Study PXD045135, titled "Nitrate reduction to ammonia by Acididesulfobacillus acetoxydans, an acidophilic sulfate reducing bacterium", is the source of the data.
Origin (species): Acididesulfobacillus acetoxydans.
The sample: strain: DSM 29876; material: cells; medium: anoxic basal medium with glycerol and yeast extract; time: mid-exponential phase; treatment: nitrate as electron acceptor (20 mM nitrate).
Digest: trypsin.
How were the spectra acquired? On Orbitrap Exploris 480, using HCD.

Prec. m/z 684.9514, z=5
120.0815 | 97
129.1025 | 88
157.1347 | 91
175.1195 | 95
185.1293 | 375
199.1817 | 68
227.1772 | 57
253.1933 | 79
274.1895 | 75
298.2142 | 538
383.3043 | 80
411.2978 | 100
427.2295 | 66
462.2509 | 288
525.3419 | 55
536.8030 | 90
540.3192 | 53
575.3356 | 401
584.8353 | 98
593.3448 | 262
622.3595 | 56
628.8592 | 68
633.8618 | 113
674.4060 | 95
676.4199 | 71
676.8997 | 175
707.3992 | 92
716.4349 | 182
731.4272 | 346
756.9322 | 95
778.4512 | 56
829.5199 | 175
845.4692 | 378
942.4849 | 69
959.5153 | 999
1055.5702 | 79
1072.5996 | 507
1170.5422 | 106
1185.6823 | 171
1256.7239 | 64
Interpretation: IEESDMYLRPDPDTFVVFPWRPKEGAVAR
Posterior probability: 60%
Also possible: something unlisted - 40%
Neutral mass: 3419.721 Da
Annotated peaks: 120.0815: immonium F; 175.1195: y(1); 633.8618: y(11)^2+; 707.3992: y(12)^2+; 756.9322: y(13)^2+
Likely interfering peptide: IALLNNGVLGMVR (2+), giving 185.1293: b(2); 274.1895: y(2); 298.2142: b(3); 411.2978: b(4); 462.2509: y(4); 525.3419: b(5); 575.3356: y(5); 674.4060: y(6); 731.4272: y(7); 845.4692: y(8); 959.5153: y(9); 1072.5996: y(10); 1185.6823: y(11)